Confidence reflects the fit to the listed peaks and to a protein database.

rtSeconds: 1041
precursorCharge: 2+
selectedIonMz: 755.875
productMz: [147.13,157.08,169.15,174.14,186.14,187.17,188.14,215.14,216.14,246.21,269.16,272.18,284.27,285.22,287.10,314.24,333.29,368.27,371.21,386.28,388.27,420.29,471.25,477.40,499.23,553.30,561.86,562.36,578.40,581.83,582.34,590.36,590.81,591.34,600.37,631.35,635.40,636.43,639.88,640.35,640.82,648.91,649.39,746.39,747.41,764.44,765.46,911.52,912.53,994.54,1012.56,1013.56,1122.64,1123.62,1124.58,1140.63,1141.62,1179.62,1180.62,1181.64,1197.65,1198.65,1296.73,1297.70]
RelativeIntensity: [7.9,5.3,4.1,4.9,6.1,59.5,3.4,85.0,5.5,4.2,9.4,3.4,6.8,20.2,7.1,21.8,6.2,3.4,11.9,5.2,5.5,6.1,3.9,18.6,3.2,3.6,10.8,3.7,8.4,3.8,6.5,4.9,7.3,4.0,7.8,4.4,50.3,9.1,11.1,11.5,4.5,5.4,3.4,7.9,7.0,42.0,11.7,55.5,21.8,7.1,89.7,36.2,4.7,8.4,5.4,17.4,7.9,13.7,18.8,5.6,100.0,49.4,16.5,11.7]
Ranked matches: {"DVVGQTFEGTGSSVK": "99%"}
Elemental formula: C64H103N17O25 | Calculated monoisotopic mass: 1509.7311 Da | Explained intensity: 85% | Bond coverage: 13 of 14 | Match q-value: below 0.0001 | Source protein: 4Fe-4S ferredoxin iron-sulfur binding domain protein (Nmar_0238, A9A306) | Residues: 99-113 | Protein's organism: Nitrosopumilus maritimus | Order taken from the database: D1-V2
Peak assignments: {"y1": 147.13, "a2": 187.17, "b2": 215.14, "y2": 246.21, "b3": 314.24, "y3": 333.29, "b4": 371.21, "y4": 420.29, "a5": 471.25, "y5": 477.40, "b5": 499.23, "y11-H2O^2+": 561.86, "y6": 578.40, "b6-H2O": 582.34, "b6": 600.37, "y7": 635.40, "y7 isotope": 636.43, "y13-H2O^2+": 639.88, "y13^2+": 648.91, "y8-H2O": 746.39, "y8": 764.44, "y8 isotope": 765.46, "y9": 911.52, "y9 isotope": 912.53, "y10-H2O": 994.54, "y10": 1012.56, "y10 isotope": 1013.56, "y11-H2O": 1122.64, "y11-NH3": 1123.62, "y11-NH3 isotope": 1124.58, "y11": 1140.63, "y11 isotope": 1141.62, "y12-H2O": 1179.62, "y12-NH3": 1180.62, "y12-NH3 isotope": 1181.64, "y12": 1197.65, "y12 isotope": 1198.65, "y13": 1296.73, "y13 isotope": 1297.70}

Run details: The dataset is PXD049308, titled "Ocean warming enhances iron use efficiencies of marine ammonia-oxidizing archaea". Derived from Nitrosopumilus maritimus SCM1. Protein cleavage by trypsin. Spectrometer: Orbitrap Fusion. Expect fragment mass errors of up to 0.5 m/z.